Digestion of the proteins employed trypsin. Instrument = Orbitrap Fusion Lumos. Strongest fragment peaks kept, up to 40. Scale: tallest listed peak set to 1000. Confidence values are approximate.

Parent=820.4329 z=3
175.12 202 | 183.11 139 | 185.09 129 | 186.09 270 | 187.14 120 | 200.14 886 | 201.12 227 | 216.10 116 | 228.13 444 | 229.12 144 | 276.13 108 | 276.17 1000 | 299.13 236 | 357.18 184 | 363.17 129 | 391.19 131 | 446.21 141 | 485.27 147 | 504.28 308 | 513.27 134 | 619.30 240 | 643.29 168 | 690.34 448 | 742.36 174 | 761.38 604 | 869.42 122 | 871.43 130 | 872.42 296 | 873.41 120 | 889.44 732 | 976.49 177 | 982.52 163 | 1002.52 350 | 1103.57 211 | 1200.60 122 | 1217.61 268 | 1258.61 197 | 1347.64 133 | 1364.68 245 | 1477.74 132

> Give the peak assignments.
y1 175.12
a2 200.14
int(DI-CO) 201.12
int(NT) 216.10
b2 228.13
int(DI) 229.12
y2 276.17
b3 357.18
int(FNT) 363.17
y3 391.19
a5 485.27
y4 504.28
b5 513.27
y5 619.30
y6 690.34
y7 761.38
y8-H2O 871.43
y8 889.44
b10 982.52
y9 1002.52
y10 1103.57
y11 1217.61
y12-NH3 1347.64
y12 1364.68

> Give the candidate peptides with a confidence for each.
NIEGVGVAELLFNTIQAADIDTR, 99%

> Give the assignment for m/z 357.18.
m/z 357.18 represents b3, namely the first 3 residues (NIE), charge 1+.

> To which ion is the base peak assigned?
m/z 276.17, ion y2, the last 2 residues (TR), charge 1+.

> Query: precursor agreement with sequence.
Against the calculated m/z of 820.4307, the error is +2.6 ppm.

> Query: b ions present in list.
b2, b3, b5 and b10.